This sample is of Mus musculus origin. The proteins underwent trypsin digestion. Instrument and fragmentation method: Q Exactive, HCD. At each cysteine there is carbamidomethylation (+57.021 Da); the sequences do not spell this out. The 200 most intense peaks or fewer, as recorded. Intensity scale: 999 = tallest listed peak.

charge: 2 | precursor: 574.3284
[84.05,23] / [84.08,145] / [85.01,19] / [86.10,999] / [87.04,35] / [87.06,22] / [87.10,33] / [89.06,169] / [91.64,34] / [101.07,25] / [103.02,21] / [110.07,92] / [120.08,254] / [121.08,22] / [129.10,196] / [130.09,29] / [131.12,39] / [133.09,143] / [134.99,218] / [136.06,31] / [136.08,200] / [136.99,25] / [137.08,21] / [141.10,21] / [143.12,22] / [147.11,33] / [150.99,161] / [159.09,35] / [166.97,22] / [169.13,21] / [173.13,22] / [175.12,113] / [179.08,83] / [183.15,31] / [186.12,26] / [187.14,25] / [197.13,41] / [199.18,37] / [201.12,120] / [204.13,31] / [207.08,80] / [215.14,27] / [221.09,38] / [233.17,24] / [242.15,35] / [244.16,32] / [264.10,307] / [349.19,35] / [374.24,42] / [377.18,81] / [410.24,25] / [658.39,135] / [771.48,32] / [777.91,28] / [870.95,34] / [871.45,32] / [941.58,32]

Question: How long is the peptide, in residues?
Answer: Residues: 11.

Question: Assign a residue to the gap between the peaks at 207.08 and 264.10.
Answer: The match is glycine (G): gap 57.02, residue mass 57.02.

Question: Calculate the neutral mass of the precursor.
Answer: It is 1146.642 Da, since (m/z − 1.00728) × 2 gives that value.

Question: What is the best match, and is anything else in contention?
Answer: [+43.0058]-YGLIGLNGIGK, probability 0.90

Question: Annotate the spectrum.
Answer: immonium K-NH3 (84.08); immonium L/I (86.10); immonium N (87.06); immonium L/I 13C (87.10); y1-H2O (129.10); y1-NH3 (130.09); immonium Y (136.08); immonium Y 13C (137.08); y1 (147.11); a1 (179.08); y2-H2O (186.12); y2 (204.13); b1 (207.08); b2 (264.10); a3 (349.19); y4 (374.24); b3 (377.18); y7 (658.39); y8 (771.48); y10 (941.58)

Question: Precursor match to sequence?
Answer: Error +2.2 ppm vs. calculated m/z 574.3271.